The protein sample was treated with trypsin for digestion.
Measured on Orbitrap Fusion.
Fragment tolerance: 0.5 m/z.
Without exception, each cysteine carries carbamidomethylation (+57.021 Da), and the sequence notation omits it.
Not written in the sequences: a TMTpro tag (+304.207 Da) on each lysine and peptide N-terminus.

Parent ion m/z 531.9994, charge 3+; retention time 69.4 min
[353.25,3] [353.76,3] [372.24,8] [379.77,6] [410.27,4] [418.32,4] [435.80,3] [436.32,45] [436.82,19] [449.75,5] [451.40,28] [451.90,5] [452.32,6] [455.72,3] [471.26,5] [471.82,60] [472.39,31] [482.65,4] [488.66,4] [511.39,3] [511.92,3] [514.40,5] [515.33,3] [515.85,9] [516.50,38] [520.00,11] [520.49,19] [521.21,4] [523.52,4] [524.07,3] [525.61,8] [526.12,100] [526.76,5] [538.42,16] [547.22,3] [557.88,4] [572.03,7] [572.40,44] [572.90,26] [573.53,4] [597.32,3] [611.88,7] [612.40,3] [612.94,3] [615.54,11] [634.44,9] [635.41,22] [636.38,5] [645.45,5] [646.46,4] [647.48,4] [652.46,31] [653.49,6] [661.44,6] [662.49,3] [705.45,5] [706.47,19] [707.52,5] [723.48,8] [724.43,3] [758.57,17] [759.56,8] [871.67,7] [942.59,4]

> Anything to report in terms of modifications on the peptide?
No.

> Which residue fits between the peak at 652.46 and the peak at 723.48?
gap=71.02; residue=alanine (A); residue mass=71.04

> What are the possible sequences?
PSVGLIANSK
ID confidence: very strong

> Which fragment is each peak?
436.32  b6²⁺
451.40  y1
471.82  b7²⁺
520.00  b8-H2O²⁺
526.12  precursor-H2O³⁺
538.42  y2
572.40  b9²⁺
634.44  y3-H2O
635.41  y3-NH3
636.38  y3-NH3 iso1
645.45  b4
652.46  y3
653.49  y3 iso1
705.45  y4-H2O
706.47  y4-NH3
707.52  y4-NH3 iso1
723.48  y4
724.43  y4 iso1
758.57  b5
759.56  b5 iso1
871.67  b6
942.59  b7

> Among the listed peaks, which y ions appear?
y1, y2, y3 and y4.

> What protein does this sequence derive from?
Monocarboxylate transporter 2 (SLC16A7, F7HT13), residues 298 to 307.